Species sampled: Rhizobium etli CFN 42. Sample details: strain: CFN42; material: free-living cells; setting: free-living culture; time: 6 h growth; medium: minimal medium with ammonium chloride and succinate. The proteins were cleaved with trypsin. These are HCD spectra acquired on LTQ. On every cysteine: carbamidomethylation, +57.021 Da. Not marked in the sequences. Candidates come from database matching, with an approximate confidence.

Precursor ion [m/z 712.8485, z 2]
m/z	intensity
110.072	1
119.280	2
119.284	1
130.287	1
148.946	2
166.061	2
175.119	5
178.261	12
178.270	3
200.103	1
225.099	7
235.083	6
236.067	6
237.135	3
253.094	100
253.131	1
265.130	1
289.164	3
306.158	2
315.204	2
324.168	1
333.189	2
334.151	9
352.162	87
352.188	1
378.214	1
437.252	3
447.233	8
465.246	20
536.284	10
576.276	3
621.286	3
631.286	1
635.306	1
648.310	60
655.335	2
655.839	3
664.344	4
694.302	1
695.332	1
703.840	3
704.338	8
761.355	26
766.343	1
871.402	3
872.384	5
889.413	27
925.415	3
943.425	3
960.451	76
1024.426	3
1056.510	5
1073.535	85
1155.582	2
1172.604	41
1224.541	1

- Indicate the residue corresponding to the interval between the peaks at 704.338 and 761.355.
  The difference is 57.017, which corresponds to glycine (G), residue mass 57.021.

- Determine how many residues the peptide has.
  13 amino acid residues.

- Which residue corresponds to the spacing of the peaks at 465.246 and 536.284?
  Gap 71.038: alanine (A), residue mass 71.037.

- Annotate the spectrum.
  175.119 = y(1); 333.189 = y(3); 447.233 = y(4); 576.276 = y(5); 704.338 = y(6); 761.355 = y(7); 889.413 = y(8); 960.451 = y(9); 1073.535 = y(10); 1172.604 = y(11); 655.335 = y(12)++; 253.094 = b(2); 352.162 = b(3); 465.246 = b(4); 536.284 = b(5); 664.344 = b(6); 871.402 = y(8)-H2O; 872.384 = y(8)-NH3; 943.425 = y(9)-NH3; 1056.510 = y(10)-NH3; 1155.582 = y(11)-NH3; 235.083 = b(2)-H2O; 334.151 = b(3)-H2O; 225.099 = a(2); 324.168 = a(3); 437.252 = a(4); 703.840 = prec-H2O++; 200.103 = internal AQ; 237.135 = internal HV; 110.072 = H immonium; 655.839 = y(12)++ isotope

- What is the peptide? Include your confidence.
  1. DHVIAQGQENSAR (0.99)

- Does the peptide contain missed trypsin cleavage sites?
  No missed cleavages.